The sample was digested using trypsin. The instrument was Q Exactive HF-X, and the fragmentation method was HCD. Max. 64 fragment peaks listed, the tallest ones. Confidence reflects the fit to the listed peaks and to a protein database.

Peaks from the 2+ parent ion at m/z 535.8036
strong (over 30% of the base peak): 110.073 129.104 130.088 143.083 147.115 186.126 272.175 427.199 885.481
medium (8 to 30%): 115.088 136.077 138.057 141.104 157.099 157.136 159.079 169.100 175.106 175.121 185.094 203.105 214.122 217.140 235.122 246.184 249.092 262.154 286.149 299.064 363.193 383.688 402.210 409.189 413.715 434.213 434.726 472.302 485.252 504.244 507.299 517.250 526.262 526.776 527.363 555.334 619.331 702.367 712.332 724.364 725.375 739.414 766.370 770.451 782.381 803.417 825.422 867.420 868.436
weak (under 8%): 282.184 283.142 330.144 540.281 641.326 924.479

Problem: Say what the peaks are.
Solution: 147.115 y1 | 246.184 y2 | 527.363 y5 | 770.451 y7 | 885.481 y8 | 186.126 b2 | 712.332 b7 | 825.422 b8 | 129.104 y1-H2O | 130.088 y1-NH3 | 434.726 y8-NH3²⁺ | 169.100 b2-NH3 | 283.142 b3-H2O | 282.184 internal PAL

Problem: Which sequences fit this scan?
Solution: GKDNEPALVK [99%]

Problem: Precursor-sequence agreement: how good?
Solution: Error in ppm: +14.8 (calculated m/z 535.7957).

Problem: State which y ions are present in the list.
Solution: y1, y2, y5, y7 and y8.